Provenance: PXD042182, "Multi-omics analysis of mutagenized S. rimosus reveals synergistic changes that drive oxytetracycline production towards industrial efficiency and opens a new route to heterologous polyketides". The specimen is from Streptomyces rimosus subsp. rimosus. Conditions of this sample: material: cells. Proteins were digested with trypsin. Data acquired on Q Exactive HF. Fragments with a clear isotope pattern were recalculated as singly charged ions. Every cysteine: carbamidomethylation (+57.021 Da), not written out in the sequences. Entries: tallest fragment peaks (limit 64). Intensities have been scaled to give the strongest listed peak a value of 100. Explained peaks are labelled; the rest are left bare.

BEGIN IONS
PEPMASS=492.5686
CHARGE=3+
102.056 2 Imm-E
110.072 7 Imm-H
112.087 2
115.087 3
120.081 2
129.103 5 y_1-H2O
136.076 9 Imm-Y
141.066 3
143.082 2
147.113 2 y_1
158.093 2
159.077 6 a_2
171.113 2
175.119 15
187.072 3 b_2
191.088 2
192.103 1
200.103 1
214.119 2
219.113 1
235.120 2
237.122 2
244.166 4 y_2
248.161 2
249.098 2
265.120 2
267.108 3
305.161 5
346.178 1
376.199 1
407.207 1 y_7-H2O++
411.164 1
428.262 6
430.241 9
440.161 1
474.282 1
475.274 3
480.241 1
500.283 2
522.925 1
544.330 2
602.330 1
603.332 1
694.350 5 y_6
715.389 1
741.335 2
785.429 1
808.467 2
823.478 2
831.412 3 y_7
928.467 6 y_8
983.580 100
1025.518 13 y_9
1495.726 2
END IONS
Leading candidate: GEYTPPHPHESPK
Probability: 99%
PTMs: none; Calculated mass: 1474.6841 Da; Share of listed intensity explained: 25%; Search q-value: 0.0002; Protein match: NADH-quinone oxidoreductase subunit L (nuoL1, A0ABY3Z4C2); Protein positions: 467-479